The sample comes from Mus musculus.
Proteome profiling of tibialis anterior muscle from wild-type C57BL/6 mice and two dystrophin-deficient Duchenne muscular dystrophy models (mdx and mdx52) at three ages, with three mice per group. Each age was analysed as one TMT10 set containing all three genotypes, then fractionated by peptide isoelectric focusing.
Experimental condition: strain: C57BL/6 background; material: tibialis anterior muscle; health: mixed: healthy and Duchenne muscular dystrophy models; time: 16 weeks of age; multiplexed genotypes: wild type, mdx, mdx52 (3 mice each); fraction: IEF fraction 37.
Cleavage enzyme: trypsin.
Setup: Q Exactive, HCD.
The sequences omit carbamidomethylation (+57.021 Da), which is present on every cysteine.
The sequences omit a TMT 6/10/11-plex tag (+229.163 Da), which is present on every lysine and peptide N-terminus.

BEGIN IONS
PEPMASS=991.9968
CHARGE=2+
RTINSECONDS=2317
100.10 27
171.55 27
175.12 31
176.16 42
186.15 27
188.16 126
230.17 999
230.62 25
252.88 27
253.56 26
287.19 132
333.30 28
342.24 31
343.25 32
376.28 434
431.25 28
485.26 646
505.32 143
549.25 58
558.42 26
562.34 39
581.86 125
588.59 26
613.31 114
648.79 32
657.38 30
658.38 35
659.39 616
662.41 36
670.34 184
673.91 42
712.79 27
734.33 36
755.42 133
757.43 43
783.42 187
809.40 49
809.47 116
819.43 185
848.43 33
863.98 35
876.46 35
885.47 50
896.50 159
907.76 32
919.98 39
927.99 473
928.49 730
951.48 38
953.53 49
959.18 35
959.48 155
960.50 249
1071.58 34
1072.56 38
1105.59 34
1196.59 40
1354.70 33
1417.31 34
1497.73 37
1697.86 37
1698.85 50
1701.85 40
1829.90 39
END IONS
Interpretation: GM[+15.9949]DQGLLGM[+15.9949]CPGEK
Reliability: 0.99
Other contenders: -
Modifications: oxidation on M2 and oxidation on M9; Calculated monoisotopic mass: 1981.9677 Da; Mass error: +5.7 ppm; Backbone bonds with an ion: 9 of 13; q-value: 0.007; Protein's organism: Mus musculus; Measured neutral mass: 1981.979 Da; Residues whose order the peaks leave open: M2-D3, Q4-G5, G8-M9
Marked peaks: 230.17 [cleaved tag]; 485.26 [b3-CH4SO]; 659.39 [y4]; 376.28 [y1]; 960.50 [b7]; 783.42 [b6-CH4SO]; 819.43 [y5]; 670.34 [b5-CH4SO]; 896.50 [b7-CH4SO]; 959.48 [y7-CH4SO]; 505.32 [y2]; 287.19 [b1]; 613.31 [b4-CH4SO]; 549.25 [b3]; 953.53 [b8-CH4SO]; 562.34 [y3]; 1072.56 [y8-CH4SO]; 734.33 [b5]